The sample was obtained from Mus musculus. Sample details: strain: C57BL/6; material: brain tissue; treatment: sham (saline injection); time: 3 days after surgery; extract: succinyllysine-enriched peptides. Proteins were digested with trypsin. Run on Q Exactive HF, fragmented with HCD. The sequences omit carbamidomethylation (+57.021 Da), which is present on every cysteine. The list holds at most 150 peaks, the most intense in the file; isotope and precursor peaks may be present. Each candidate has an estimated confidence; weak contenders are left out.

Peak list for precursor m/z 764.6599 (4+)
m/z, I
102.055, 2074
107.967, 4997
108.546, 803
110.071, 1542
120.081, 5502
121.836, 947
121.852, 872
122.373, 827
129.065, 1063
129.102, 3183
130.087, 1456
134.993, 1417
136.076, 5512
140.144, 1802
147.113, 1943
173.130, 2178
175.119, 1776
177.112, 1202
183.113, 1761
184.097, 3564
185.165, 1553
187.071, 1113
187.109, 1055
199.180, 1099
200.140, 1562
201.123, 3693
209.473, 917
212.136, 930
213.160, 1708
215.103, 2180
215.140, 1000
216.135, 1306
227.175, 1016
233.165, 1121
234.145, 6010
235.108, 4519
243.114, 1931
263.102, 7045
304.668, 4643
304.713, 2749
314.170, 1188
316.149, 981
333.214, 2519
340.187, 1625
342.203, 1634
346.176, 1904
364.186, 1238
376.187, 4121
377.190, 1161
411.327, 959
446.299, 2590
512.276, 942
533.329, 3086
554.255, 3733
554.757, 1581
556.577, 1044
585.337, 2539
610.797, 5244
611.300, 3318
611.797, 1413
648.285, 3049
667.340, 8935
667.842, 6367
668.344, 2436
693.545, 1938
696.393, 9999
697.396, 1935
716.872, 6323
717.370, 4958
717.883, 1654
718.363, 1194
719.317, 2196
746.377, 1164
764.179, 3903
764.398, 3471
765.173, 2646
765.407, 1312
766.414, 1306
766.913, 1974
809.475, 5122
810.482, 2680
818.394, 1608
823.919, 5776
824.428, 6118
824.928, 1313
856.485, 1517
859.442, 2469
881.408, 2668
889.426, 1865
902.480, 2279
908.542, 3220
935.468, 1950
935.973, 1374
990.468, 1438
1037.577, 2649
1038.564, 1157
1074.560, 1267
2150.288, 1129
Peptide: LLCHGHYPEILVVDATSLEVLYSLVSK
Confidence: 0.99
Theoretical neutral mass: 3054.6100 Da
Mass error: +0.2 ppm
Intensity explained: 55%
Bond coverage: 17 of 26
Marked peaks: 102.055 [imm E], 110.071 [imm H], 129.102 [y1-18], 130.087 [y1-17], 136.076 [imm Y], 147.113 [y1], 173.130 [int SL-28], 183.113 [int SL-18], 185.165 [int LV-28], 187.071 [int DA], 187.109 [int VS], 199.180 [a2], 201.123 [int SL], 213.160 [int LV], 215.103 [int VD], 215.140 [y4-17^2+], 216.135 [y2-18], 227.175 [b2], 234.145 [y2], 314.170 [int VVD], 333.214 [y3], 340.187 [y6-17^2+], 342.203 [int LEV], 346.176 [int LYS-18], 364.186 [int LYS], 446.299 [y4], 533.329 [y5], 554.255 [b9^2+], 554.757 [b9^2+ iso1], 610.797 [b10^2+], 611.300 [b10^2+ iso1], 611.797 [b10^2+ iso2], 667.340 [b11^2+], 667.842 [b11^2+ iso1], 668.344 [b11^2+ iso2], 696.393 [y6], 697.396 [y6 iso1], 716.872 [b12^2+], 717.370 [b12^2+ iso1], 809.475 [y7], 810.482 [y7 iso1], 823.919 [b14^2+], 859.442 [b15^2+], 881.408 [b7], 908.542 [y8], 1037.577 [y9]